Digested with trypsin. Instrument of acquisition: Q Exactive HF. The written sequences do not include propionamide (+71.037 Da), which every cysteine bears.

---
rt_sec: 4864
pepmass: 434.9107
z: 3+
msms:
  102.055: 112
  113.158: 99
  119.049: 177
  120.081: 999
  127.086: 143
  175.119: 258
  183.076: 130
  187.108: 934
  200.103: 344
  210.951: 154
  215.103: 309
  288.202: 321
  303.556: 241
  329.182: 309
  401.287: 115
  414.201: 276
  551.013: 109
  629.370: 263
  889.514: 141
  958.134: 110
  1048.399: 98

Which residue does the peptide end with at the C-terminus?
Arginine, written R.

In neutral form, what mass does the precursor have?
With 1.00728 as the proton mass, (m/z − 1.00728) × 3 = 1301.710 Da.

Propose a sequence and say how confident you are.
DVAQIFNNILR (99%)

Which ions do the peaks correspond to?
175.119 is y1, 288.202 is y2, 401.287 is y3, 629.370 is y5, 215.103 is b2, 414.201 is b4, 187.108 is a2, 200.103 is int AQ, 120.081 is immonium F

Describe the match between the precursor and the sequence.
Calculated m/z: 434.9103; error: +0.8 ppm.

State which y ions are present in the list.
y1, y2, y3 and y5.

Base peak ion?
The identity of the m/z 120.081 peak is immonium F: the immonium ion of phenylalanine.